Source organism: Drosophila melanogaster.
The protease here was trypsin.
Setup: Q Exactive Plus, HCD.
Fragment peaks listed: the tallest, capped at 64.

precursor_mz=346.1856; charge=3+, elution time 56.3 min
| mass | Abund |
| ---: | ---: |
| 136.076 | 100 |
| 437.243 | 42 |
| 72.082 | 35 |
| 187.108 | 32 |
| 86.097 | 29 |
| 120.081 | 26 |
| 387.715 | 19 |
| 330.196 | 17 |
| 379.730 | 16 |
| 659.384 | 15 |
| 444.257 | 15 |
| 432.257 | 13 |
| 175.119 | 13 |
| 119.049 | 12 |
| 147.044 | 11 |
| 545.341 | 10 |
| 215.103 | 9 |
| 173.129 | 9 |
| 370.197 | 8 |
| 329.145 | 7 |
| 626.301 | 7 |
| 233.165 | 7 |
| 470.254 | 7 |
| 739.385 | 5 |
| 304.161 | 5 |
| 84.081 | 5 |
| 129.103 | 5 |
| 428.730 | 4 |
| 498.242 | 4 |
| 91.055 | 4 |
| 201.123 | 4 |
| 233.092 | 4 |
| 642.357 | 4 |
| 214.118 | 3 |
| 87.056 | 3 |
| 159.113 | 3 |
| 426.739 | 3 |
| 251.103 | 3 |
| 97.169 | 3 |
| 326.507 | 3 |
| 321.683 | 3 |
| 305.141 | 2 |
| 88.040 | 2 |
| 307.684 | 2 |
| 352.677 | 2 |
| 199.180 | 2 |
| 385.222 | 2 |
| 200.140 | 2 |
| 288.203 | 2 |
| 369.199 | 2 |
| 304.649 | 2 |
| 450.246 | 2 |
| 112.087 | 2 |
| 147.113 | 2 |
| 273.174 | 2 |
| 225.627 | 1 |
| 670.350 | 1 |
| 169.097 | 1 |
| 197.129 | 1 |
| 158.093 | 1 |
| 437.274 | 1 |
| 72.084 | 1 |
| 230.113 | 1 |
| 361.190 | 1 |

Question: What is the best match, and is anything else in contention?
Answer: YDVNIKER
Estimated probability: 0.99

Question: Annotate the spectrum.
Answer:
  72.082 imm(V)
  84.081 imm(K-NH3)
  86.097 imm(L/I)
  87.056 imm(N)
  88.040 imm(D)
  112.087 imm(R-NH3)
  136.076 imm(Y)
  158.093 y(1)-NH3
  175.119 y(1)
  214.118 int(VN)
  215.103 int(DV)
  251.103 a(2)
  273.174 y(4)^2+
  304.161 y(2)
  321.683 y(5)-NH3^2+
  329.145 int(DVN)
  330.196 y(5)^2+
  379.730 y(6)^2+
  428.730 y(7)-NH3^2+
  432.257 y(3)
  437.243 y(7)^2+
  545.341 y(4)
  642.357 y(5)-NH3
  659.384 y(5)
Probable second peptide in the scan: VSLLQEHGR/3 at m/z 346.86, with b(2) 187.108, y(3) 369.199, y(4) 498.242, y(5) 626.301, y(6) 739.385